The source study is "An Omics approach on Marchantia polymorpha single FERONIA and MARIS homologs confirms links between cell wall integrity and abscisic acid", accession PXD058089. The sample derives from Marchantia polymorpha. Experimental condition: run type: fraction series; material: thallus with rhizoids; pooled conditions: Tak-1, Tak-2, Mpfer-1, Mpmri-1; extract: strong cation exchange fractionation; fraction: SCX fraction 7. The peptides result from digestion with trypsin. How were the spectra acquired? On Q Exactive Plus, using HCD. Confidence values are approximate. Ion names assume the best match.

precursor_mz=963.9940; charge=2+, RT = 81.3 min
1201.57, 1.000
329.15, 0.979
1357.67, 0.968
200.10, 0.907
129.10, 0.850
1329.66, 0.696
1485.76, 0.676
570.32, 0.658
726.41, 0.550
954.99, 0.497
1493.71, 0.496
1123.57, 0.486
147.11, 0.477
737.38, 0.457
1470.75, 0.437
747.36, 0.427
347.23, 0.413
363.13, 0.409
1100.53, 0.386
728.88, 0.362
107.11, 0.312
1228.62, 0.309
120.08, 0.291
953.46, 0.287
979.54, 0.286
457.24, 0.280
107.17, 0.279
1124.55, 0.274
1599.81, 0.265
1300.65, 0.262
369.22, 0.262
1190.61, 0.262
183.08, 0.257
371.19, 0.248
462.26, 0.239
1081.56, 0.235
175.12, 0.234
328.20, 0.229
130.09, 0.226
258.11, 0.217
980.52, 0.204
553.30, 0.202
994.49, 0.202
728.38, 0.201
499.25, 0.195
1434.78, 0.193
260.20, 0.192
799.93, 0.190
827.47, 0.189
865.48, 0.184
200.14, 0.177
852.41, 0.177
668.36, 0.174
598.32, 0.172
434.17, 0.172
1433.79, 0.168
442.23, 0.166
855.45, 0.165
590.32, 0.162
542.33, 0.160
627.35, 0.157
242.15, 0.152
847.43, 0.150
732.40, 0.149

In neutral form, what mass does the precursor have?
Computed: 1925.973 Da. Method: (m/z − 1.00728) × 2.

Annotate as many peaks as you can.
imm(F) = 120.08, y1-H2O = 129.10, y1-NH3 = 130.09, y1 = 147.11, internal AQ = 200.10, b2 = 200.14, y2 = 260.20, b3 = 328.20, internal AQE = 329.15, y3 = 347.23, internal QEL = 371.19, internal AQEL = 442.23, b4 = 457.24, y4 = 462.26, a5 = 542.33, b5-NH3 = 553.30, b5 = 570.32, y5 = 590.32, b6 = 627.35, b7 = 726.41, y6 = 737.38, b8 = 827.47, y7 = 852.41, y8 = 953.46, prec-H2O++ = 954.99, y9 = 1100.53, b11 = 1190.61, y10 = 1201.57, y11 = 1300.65, y12 = 1357.67, y13 = 1470.75, y14 = 1599.81

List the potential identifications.
KAQELGVTFTDFQDSLK
ID confidence: firm
Apparently also in the isolation window: LQTVTNFGSPITPAMPPR, 2+, precursor 964.01. Ions: y1 = 175.12, b2 = 242.15, y3 = 369.22, y6 = 668.36, y9 = 979.54, y14 = 1485.76